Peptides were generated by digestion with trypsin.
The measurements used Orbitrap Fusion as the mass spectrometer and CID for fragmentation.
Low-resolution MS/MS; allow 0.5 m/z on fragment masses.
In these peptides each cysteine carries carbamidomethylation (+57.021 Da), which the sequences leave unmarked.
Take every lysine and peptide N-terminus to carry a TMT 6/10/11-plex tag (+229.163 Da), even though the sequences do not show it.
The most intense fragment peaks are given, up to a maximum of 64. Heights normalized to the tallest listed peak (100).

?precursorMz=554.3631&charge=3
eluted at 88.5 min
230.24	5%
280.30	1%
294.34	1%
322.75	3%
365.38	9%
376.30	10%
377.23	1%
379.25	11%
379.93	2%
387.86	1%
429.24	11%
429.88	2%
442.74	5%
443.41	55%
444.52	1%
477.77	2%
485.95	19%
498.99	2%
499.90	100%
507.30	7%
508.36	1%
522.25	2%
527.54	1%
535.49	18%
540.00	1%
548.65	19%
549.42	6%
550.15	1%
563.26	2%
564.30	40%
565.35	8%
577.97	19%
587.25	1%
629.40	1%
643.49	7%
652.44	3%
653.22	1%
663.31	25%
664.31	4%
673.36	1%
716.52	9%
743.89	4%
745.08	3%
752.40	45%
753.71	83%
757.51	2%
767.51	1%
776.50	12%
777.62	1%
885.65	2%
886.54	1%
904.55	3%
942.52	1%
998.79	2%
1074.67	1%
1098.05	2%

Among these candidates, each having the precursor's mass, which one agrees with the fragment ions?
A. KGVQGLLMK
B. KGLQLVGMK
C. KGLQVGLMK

B, sequence KGLQLVGMK. How many b and y ions match? 9 for A, 20 for B and 14 for C.

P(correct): 0.99
Ions assigned: 322.75 is b2 2+, 376.30 is y1, 377.23 is y1 iso1, 379.25 is b3 2+, 443.41 is b4 2+, 499.90 is b5 2+, 507.30 is y2, 508.36 is y2 iso1, 548.65 is precursor-H2O 3+, 564.30 is y3, 565.35 is y3 iso1, 577.97 is b7 2+, 643.49 is b8 2+, 663.31 is y4, 664.31 is y4 iso1, 757.51 is b3, 776.50 is y5, 777.62 is y5 iso1, 885.65 is b4, 886.54 is b4 iso1, 904.55 is y6, 1074.67 is y8